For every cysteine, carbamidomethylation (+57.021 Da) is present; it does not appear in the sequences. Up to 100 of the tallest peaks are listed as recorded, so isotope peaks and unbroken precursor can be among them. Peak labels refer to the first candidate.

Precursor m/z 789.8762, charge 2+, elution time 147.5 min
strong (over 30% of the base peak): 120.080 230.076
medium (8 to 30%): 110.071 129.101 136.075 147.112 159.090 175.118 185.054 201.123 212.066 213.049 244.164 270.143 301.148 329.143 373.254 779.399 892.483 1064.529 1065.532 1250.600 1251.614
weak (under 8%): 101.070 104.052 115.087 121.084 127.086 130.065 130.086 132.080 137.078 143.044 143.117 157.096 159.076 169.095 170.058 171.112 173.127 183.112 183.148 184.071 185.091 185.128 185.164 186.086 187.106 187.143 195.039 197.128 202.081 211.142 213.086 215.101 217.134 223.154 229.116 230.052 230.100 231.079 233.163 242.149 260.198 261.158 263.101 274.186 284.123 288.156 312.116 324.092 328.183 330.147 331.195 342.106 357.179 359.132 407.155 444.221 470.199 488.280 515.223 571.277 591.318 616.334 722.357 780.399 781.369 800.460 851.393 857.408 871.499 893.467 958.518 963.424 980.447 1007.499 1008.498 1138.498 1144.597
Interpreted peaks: 101.070 = immonium Q | 136.075 = immonium Y | 137.078 = immonium Y isotope | 159.090 = immonium W | 175.118 = y1 | 187.106 = DV-CO internal | 201.123 = DI-CO internal | 202.081 = a2 | 212.066 = b2-H2O | 213.049 = b2-NH3 | 215.101 = DV internal | 229.116 = DI internal | 230.076 = b2 | 231.079 = b2 isotope | 274.186 = y2 | 301.148 = a3 | 312.116 = b3-NH3 | 329.143 = b3 | 330.147 = b3 isotope | 359.132 = WGD internal | 373.254 = y3 | 407.155 = YQD internal | 488.280 = y4 | 515.223 = b4 | 616.334 = y5 | 779.399 = y6 | 780.399 = y6 isotope | 781.369 = precursor-NH3^2 | 892.483 = y7 | 1064.529 = y9 | 1065.532 = y9 isotope | 1250.600 = y10 | 1251.614 = y10 isotope
Candidates, best first:
#1 DNVWGDIYQDVVR 99%
Modifications: none
Error: -6.1 ppm
Bonds covered: 10 of 12
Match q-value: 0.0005
Observed mass: 1577.738 Da
Order taken from the database: D1-N2, G5-D6

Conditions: Protease for the digest: trypsin. Mass spectrometer: Q Exactive. Fragmentation method: HCD.